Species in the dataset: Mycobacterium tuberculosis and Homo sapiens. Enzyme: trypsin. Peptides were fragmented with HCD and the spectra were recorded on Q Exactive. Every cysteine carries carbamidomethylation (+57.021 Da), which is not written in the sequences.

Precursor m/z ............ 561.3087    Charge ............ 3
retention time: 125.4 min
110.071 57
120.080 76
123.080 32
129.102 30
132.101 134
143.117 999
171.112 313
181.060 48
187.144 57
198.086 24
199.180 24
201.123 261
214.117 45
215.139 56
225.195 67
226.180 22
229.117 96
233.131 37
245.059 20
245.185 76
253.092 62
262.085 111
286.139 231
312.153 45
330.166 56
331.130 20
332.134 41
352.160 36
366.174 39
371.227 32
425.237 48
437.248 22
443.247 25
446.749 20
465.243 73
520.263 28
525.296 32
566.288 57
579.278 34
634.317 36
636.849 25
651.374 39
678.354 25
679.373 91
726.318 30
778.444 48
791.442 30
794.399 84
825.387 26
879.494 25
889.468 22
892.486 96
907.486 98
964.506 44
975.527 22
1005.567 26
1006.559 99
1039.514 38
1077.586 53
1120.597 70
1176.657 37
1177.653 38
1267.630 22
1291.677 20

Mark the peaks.
m/z 110.071: H immonium
m/z 132.101: y1
m/z 143.117: a2
m/z 171.112: b2
m/z 187.144: IT-CO internal
m/z 201.123: LD-CO internal
m/z 214.117: VN internal
m/z 215.139: IT internal
m/z 229.117: LD internal
m/z 245.185: y2
m/z 253.092: HD internal
m/z 262.085: NM(+15.99) internal
m/z 286.139: b3
m/z 312.153: DIT-H2O internal
m/z 330.166: DIT internal
m/z 352.160: VHD internal
m/z 366.174: HDI internal
m/z 443.247: LDIT internal
m/z 465.243: LVHD internal
m/z 636.849: b12-H2O²⁺
m/z 964.506: b9
m/z 1005.567: y9-CH4SO
m/z 1077.586: b10
m/z 1176.657: b11
m/z 1177.653: b11+i

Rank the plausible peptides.
GLDITLVHDIVNM(+15.99)LI - 0.99

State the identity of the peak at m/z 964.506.
Ion: b9. m/z: 964.506. Corresponds to the first 9 residues (GLDITLVHD), charge 1+.